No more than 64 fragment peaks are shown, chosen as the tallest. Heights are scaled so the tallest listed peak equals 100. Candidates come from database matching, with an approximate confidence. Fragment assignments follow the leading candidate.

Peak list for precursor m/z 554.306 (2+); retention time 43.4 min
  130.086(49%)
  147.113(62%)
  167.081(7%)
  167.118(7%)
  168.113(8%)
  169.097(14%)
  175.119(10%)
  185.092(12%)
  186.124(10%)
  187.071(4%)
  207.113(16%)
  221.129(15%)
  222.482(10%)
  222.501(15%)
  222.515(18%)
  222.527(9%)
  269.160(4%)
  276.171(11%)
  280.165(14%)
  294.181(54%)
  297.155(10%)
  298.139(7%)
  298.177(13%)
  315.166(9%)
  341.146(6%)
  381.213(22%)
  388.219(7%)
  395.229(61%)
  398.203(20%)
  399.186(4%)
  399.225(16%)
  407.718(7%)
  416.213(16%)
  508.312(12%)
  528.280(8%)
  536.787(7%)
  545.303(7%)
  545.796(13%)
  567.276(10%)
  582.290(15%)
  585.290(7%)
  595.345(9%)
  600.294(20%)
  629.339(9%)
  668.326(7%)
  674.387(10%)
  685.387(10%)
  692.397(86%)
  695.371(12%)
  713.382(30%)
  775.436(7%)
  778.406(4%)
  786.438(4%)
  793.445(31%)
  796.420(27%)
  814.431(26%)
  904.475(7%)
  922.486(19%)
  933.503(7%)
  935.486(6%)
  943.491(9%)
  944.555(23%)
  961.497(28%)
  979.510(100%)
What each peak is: 147.113 (y1+ +K), 294.181 (y2+ +F), 395.229 (y3+ +T), 508.312 (y4+ +I), 595.345 (y5+ +S), 298.177 (y5++), 692.397 (y6+ +P), 793.445 (y7+ +T), 922.486 (y8+ +E), 979.510 (y9+ +G), 186.124 (b2+ +KG), 315.166 (b3+ +E), 416.213 (b4+ +T), 600.294 (b6+ +PS), 713.382 (b7+ +I), 814.431 (b8+ +T), 407.718 (b8++), 961.497 (b9+ +F), 130.086 (y1-NH3+), 276.171 (y2-H2O+), 674.387 (y6-H2O+), 775.436 (y7-H2O+), 388.219 (y7-H2O++), 904.475 (y8-H2O+), 168.113 (b2-H2O+), 169.097 (b2-NH3+), 297.155 (b3-H2O+), 298.139 (b3-NH3+), 398.203 (b4-H2O+), 399.186 (b4-NH3+), 582.290 (b6-H2O+), 695.371 (b7-H2O+), 796.420 (b8-H2O+), 943.491 (b9-H2O+), 685.387 (a7+), 786.438 (a8+), 933.503 (a9+), 545.303 (p-H2O++), 545.796 (p-NH3++), 167.081 (int PS-H2O), 185.092 (int PS), 187.071 (int GE), 399.225 (int TPSI)
Candidate: KGETPSITFK (confidence 99%)
Explained intensity: 80% | Bond coverage: 9 of 9 | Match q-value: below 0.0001 | Protein match: Aldose 1-epimerase (KK1_011727, A0A151TEL1) | Position in protein: 115-124 | Precursor neutral mass: 1106.597 Da | Order not shown by the fragments: none

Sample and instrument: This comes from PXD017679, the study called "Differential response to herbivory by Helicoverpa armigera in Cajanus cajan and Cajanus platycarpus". The sample material stems from Cajanus cajan. Conditions of this sample: material: leaf. Peptides were generated by digestion with trypsin. Instrument of acquisition: Q Exactive HF.